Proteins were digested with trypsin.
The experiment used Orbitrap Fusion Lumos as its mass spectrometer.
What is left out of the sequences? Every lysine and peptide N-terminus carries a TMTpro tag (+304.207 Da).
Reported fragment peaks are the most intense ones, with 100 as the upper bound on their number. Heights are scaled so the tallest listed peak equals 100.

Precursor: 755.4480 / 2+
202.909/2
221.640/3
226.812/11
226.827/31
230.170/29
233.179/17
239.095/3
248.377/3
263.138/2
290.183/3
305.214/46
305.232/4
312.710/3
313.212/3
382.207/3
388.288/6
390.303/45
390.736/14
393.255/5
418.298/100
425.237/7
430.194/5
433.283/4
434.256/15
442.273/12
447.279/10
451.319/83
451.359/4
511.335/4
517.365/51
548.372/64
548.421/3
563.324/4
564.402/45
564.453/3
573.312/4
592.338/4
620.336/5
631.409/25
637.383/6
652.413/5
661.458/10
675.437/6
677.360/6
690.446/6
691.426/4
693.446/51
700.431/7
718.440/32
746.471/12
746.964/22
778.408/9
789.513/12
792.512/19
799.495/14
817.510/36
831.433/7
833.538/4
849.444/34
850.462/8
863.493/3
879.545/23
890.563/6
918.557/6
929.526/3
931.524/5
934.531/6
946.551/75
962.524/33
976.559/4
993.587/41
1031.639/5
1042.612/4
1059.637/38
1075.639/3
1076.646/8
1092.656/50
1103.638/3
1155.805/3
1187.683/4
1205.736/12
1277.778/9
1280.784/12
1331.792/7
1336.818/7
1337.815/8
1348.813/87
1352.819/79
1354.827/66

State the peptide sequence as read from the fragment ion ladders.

Precursor m/z = 755.4480, charge = 2+, neutral mass = 1508.881 Da.

y series from the C-terminal end, starting value H2O + H+ (19.018):
y1 451.319: +432.301 = K(+304.21)
y2 548.372: +97.053 = P
y3 661.458: +113.086 = L/I
y5 833.538: +172.080 = a gap that fits A + T (order open)
y6 890.563: +57.025 = G
y7 1076.646: +186.083 = W
From: last y ion; to: whole peptide (MH+); difference: 433.24 = E with the terminal +304.21

b fragments, read from the N-terminus, starting with one proton (1.007):
b1 434.256: +433.249 = E with the terminal +304.21
b2 620.336: +186.080 = W
b3 677.360: +57.024 = G
b4 778.408: +101.048 = T
b5 849.444: +71.036 = A
b6 962.524: +113.080 = L/I
Last b ion to whole peptide (MH+, less water): 529.35 = a gap that fits K(+304.21) + P (order open)

The matched sequence, EWGTALPK, has a theoretical mass of 1508.885 Da. The masses do not tell L from I, so that choice is not read from the ladders.

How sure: 99%
Identified fragments: 451.319 y1; 548.372 y2; 305.214 cleaved tag; 849.444 b5; 962.524 b6; 434.256 b1; 661.458 y3; 778.408 b4; 1076.646 y7; 831.433 b5-H2O; 934.531 a6; 890.563 y6; 677.360 b3; 620.336 b2; 833.538 y5; 592.338 a2
Probable second peptide in the scan: IVNSVEIK (2+), giving 517.365 b2; 564.402 y2; 631.409 b3; 693.446 y3; 718.440 b4; 792.512 y4; 817.510 b5; 879.545 y5; 946.551 b6; 993.587 y6; 1059.637 b7; 1092.656 y7